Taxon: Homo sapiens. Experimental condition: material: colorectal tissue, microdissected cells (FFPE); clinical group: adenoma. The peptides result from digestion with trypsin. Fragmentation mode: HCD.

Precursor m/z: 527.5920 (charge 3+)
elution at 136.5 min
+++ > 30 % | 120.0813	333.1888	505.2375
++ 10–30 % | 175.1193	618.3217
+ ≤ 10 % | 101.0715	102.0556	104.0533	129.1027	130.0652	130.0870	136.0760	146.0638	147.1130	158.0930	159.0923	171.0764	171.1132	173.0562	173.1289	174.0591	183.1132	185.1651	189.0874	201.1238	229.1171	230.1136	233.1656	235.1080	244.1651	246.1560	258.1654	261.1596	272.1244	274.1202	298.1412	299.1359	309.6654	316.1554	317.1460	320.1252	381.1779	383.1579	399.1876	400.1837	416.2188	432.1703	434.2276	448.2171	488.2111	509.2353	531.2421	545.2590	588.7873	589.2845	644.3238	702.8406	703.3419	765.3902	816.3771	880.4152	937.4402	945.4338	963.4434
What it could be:
  LDSTQVGDFLGDSAR (prob. 99%)
Mods: none; Calculated monoisotopic mass: 1579.7478 Da; Precursor mass error: +4.0 ppm; Protein: Brefeldin A-inhibited guanine nucleotide-exchange protein 2 (ARFGEF2, Q9Y6D5); Protein positions: 688-702; Taxon: Homo sapiens
Labelled peaks: 505.2375 -> y5; 120.0813 -> immonium F; 333.1888 -> y3; 618.3217 -> y6; 175.1193 -> y1; 448.2171 -> y4; 545.2590 -> b5; 201.1238 -> a2; 937.4402 -> y9; 816.3771 -> b8; 765.3902 -> y7; 229.1171 -> b2; 233.1656 -> internal FL-28; 101.0715 -> immonium Q; 230.1136 -> internal TQ; 316.1554 -> b3; 880.4152 -> y8; 644.3238 -> b6; 272.1244 -> internal VGD; 399.1876 -> b4-18; 158.0930 -> y1-17; 299.1359 -> internal STQ-18; 317.1460 -> internal STQ; 320.1252 -> internal GDF; 400.1837 -> internal QVGD; 173.0562 -> internal GD; 189.0874 -> internal ST; 171.0764 -> internal ST-18; 309.6654 -> y6^2+; 488.2111 -> y5-17; 945.4338 -> b9-18; 963.4434 -> b9; 171.1132 -> internal LG; 432.1703 -> internal DSTQ; 298.1412 -> b3-18; 261.1596 -> internal FL; 246.1560 -> y2